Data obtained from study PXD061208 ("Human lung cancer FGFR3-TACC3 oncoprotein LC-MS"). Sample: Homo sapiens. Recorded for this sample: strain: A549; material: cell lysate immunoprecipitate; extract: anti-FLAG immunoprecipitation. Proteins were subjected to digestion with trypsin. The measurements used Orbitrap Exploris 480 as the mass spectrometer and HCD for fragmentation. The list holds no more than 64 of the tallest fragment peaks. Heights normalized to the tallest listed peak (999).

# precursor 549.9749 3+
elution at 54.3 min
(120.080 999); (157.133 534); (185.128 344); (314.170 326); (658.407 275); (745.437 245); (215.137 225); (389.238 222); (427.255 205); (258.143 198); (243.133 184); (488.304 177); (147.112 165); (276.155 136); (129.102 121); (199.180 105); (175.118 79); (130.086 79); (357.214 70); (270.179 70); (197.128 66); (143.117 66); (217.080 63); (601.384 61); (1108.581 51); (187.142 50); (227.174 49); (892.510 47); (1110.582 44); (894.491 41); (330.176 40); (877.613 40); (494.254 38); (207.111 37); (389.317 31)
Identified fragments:
120.080: imm F
157.133: a2
185.128: b2
314.170: b3
658.407: y6
745.437: y7
215.137: int. IT
389.238: y3
427.255: b4
258.143: y2-H2O
243.133: int. LE
488.304: y4
147.112: y1
276.155: y2
129.102: y1-H2O
199.180: int. II-CO
130.086: y1-NH3
357.214: int. SGIV
270.179: int. GIV
197.128: int. IT-H2O
217.080: int. TD
601.384: y5
1108.581: y10
187.142: int. IT-CO
227.174: int. II
892.510: y8
Peptide call: ALEIITDFSGIVLEK (confidence 0.99)
Chemical formula: C76H126N16O24
Calculated mass: 1646.9131 Da
Precursor error: -6.2 ppm
Backbone bonds with an ion: 12 of 14
Protein match: General transcription factor 3C polypeptide 3 (GTF3C3, Q9Y5Q9)
Residues: 345-359